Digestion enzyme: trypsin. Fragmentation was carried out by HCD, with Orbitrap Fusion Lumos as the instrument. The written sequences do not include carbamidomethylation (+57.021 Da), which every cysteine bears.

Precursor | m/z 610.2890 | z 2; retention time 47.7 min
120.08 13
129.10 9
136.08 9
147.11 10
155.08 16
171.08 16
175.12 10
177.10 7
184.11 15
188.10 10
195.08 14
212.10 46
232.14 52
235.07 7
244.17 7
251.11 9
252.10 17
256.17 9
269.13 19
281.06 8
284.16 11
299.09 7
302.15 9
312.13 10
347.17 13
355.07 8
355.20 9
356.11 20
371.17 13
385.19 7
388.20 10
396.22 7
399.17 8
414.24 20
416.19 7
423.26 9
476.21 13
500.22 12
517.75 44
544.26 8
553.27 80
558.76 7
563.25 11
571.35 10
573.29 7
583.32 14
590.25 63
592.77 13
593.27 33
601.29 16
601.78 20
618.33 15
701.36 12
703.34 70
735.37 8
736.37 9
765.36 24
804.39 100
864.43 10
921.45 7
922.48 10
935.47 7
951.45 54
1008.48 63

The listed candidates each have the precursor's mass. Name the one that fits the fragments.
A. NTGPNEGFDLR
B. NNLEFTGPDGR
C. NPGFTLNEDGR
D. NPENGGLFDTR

Which one? C, NPGFTLNEDGR.

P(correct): 0.99
Peak assignments: 120.08 (imm. F), 155.08 (internal PG), 175.12 (y1), 184.11 (a2), 195.08 (b2-NH3), 212.10 (b2), 232.14 (y2), 251.11 (b3-H2O), 252.10 (b3-NH3), 269.13 (b3), 302.15 (internal PGF), 347.17 (y3), 388.20 (a4), 399.17 (b4-NH3), 416.19 (b4), 476.21 (y4), 500.22 (b5-NH3), 544.26 (y10-H2O(2+)), 553.27 (y10(2+)), 590.25 (y5), 601.29 (precursor-H2O(2+)), 601.78 (precursor-H2O(2+)+i), 703.34 (y6), 804.39 (y7), 951.45 (y8), 1008.48 (y9)